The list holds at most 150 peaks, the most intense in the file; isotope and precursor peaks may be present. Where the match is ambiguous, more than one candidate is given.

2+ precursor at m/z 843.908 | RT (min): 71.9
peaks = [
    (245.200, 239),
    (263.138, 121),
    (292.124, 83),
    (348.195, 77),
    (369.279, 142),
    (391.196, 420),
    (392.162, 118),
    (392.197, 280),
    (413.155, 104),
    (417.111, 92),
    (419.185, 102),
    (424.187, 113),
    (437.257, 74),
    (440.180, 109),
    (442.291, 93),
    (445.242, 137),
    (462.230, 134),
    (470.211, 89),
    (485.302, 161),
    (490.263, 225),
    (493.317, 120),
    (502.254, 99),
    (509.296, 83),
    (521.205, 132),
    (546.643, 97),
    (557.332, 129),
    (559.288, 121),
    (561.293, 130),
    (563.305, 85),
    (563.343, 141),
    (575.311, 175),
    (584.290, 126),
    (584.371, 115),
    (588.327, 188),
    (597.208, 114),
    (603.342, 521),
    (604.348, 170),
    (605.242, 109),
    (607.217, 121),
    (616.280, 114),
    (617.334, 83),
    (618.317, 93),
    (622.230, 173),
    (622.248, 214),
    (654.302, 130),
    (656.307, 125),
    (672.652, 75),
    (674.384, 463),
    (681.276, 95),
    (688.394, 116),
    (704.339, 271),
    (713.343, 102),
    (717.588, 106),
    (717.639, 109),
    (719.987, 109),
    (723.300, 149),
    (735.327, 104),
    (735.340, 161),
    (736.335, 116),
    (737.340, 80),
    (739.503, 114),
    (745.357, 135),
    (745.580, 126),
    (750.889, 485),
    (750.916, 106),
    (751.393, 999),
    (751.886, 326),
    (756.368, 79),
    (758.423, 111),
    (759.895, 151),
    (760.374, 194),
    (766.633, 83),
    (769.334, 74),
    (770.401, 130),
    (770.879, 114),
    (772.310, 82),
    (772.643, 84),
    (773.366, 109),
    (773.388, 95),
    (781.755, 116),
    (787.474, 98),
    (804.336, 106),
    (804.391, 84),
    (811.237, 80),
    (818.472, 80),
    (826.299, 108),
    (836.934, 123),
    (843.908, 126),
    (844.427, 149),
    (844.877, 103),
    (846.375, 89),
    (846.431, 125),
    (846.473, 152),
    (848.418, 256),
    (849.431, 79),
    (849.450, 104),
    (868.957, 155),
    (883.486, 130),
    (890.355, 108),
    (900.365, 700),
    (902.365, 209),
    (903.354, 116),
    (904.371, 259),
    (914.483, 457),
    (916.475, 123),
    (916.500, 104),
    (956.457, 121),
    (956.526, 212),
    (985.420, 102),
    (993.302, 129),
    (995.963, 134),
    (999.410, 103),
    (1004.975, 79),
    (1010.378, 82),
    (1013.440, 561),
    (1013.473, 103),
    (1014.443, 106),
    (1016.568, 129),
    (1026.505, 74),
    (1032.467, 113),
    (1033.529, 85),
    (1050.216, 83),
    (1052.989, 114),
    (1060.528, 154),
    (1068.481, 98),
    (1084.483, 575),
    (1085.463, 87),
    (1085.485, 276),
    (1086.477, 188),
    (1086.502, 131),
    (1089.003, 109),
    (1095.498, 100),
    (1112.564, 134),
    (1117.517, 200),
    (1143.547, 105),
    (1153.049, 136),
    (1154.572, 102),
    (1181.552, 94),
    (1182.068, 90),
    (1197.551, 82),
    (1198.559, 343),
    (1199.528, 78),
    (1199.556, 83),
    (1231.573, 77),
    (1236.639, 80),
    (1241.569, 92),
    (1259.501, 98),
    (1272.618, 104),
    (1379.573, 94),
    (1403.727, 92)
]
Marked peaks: y5 654.302, y6 +D 769.334, y7 +M 900.365, y8 +I 1013.440, y9 +A 1084.483, y10 +L 1197.551, b2 +VY 263.138, b3 +Q 391.196, b4 +V 490.263, b5 +L 603.342, b6 +A 674.384, b7 +I 787.474, b9 +MD 1033.529, y12-17^2 704.339, b5+i 604.348, y8+i 1014.443, y9+i 1085.485
Ranked matches: {"VYQVLAIMDFNSMR": "99%"}
Theoretical neutral mass: 1685.8269 Da
Matched intensity: 21%
Bonds covered: 8 of 13

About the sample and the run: The sample: organism: Macaca fascicularis; material: sperm. The proteins had been digested by trypsin. Measurements were performed with timsTOF Pro as the instrument.